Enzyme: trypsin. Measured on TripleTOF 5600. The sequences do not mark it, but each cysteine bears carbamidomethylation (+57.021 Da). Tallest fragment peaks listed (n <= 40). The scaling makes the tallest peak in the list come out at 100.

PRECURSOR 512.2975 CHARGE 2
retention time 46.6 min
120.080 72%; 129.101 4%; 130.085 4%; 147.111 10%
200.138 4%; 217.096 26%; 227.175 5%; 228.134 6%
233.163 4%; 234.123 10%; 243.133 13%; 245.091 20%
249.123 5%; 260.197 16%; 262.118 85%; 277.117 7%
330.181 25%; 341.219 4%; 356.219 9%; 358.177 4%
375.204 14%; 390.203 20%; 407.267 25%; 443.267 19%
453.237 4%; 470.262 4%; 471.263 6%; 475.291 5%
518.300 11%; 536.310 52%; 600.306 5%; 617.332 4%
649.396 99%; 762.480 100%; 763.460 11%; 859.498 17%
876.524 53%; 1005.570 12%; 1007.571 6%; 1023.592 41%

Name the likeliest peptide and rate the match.
FNILEFLK
Confidence: secure, 99%

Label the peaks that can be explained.
762.480 = y6; 649.396 = y5; 262.118 = b2; 120.080 = immonium F; 876.524 = y7; 536.310 = y4; 1023.592 = parent; 407.267 = y3; 245.091 = b2-NH3; 390.203 = internal LEF; 859.498 = y7-NH3; 260.197 = y2; 375.204 = b3; 243.133 = internal LE; 518.300 = y4-H2O; 147.111 = y1; 234.123 = a2; 356.219 = internal ILE; 277.117 = internal EF; 471.263 = b4-NH3; 228.134 = internal NI; 249.123 = internal EF-CO; 227.175 = internal IL; 600.306 = b5-NH3; 130.085 = y1-NH3; 129.101 = y1-H2O; 617.332 = b5; 358.177 = b3-NH3; 341.219 = internal NIL; 200.138 = internal NI-CO; 470.262 = internal NILE

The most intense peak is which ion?
The peak at m/z 762.480 comes from y6, that is, the last 6 residues (ILEFLK), charge 1+.

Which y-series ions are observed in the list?
y1, y2, y3, y4, y5, y6 and y7.

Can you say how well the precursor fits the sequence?
That is an error of +0.4 ppm, since the calculated m/z is 512.2973.